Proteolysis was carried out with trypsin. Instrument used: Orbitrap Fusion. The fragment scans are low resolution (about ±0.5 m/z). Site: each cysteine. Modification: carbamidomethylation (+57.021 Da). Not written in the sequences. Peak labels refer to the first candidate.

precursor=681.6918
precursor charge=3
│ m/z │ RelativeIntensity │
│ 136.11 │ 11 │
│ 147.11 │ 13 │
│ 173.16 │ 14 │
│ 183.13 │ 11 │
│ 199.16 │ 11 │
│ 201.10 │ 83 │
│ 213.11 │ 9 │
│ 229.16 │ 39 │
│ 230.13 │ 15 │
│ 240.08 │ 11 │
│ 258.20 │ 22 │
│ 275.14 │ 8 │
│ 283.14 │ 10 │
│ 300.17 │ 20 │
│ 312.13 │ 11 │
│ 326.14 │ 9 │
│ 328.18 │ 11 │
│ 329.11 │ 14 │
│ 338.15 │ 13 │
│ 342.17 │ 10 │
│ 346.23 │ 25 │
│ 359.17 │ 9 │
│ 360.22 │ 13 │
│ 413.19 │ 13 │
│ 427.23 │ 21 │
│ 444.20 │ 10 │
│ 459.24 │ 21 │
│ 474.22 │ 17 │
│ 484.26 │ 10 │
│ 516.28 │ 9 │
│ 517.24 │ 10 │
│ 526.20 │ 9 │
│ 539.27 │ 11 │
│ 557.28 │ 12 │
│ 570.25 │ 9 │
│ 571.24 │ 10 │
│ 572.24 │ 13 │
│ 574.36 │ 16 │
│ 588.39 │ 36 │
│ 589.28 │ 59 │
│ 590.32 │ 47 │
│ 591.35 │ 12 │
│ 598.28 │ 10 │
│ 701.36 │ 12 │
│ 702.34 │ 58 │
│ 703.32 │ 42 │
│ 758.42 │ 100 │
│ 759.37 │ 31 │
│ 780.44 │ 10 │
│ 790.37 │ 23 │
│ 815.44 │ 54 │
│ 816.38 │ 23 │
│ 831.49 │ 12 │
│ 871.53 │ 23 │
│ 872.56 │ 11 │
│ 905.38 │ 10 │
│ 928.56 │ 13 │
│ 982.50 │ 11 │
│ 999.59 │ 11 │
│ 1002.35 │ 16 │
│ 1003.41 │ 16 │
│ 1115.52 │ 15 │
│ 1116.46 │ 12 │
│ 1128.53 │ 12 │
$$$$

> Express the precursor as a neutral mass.
2042.054 Da, which is the difference m/z − 1.00728 multiplied by 3.

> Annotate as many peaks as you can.
147.11: y1, 201.10: a2, 229.16: b2, 258.20: y2-NH3, 275.14: y2, 300.17: a3, 328.18: b3, 346.23: y3, 459.24: y4, 539.27: b6-H2O, 557.28: b6, 588.39: y5, 701.36: y6 or a8, 758.42: y7, 759.37: y7 isotope, 871.53: y8, 872.56: y8 isotope, 999.59: y9

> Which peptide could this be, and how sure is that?
DIVTGATADAEQIGIELAQK (confidence 99%)

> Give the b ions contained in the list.
b2, b3 and b6.

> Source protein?
Porphobilinogen deaminase (hemC, Q10VY0), residues 281 to 300.